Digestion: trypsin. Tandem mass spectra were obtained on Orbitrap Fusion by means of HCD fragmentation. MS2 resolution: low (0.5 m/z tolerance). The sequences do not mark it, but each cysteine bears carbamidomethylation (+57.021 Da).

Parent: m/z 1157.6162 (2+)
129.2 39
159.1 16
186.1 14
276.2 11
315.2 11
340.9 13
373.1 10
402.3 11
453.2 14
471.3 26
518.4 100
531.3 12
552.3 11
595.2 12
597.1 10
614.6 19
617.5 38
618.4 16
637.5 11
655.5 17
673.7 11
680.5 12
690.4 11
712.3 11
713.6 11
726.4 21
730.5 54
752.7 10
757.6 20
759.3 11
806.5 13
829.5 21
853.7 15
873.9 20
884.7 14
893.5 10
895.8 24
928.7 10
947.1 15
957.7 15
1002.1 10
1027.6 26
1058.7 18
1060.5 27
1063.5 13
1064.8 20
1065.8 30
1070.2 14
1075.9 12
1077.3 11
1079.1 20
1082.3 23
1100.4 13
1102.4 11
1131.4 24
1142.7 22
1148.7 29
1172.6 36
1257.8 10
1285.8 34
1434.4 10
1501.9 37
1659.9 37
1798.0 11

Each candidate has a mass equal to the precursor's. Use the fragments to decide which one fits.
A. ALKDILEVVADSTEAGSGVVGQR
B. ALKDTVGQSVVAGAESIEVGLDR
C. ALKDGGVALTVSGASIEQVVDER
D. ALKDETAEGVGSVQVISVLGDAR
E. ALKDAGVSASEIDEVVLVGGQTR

E

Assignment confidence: 0.99
Interpreted peaks: 276.2: y2 | 518.4: y5 | 617.5: y6 | 618.4: y6 isotope | 637.5: b7-18 | 655.5: b7 | 730.5: y7 | 829.5: y8 | 928.7: y9 | 1065.8: y21^2+ | 1142.7: b12 | 1148.7: p-18^2+ | 1172.6: y11 | 1257.8: b13 | 1285.8: y12 | 1501.9: y14 | 1659.9: y16 | 1798.0: y18-18